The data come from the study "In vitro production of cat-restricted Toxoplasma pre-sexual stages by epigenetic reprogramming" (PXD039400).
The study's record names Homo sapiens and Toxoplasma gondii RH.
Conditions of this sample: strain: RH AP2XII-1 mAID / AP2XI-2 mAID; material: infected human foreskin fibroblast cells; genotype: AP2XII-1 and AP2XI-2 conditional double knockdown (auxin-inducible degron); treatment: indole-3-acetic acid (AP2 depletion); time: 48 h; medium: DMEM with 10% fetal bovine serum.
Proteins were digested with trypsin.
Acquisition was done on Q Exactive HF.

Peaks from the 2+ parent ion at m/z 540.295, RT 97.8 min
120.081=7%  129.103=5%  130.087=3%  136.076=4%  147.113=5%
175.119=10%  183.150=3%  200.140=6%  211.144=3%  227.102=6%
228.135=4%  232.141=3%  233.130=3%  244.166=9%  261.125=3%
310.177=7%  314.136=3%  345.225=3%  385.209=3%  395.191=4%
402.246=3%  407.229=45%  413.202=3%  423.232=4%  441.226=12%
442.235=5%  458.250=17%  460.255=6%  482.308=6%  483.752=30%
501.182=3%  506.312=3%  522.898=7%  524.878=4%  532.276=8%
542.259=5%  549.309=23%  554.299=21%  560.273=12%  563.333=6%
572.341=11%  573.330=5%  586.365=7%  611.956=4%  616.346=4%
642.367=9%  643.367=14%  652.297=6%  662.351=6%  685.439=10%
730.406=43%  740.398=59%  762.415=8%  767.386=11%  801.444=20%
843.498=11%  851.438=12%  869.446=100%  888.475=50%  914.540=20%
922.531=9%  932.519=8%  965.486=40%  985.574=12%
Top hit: LPESVFPYK
Estimated confidence: very high
Modifications: none
Molecular formula: C53H78N10O14
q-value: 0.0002
Precursor neutral mass: 1078.575 Da
Peak annotations:
F immonium 120.081
y1-H2O 129.103
y1-NH3 130.087
Y immonium 136.076
y1 147.113
a2 183.150
b2 211.144
y2 310.177
int. PES 314.136
y3 407.229
int. PESV 413.202
y8^2+ 483.752
y4 554.299
int. PESVF 560.273
y6 740.398
y7-H2O 851.438
y7 869.446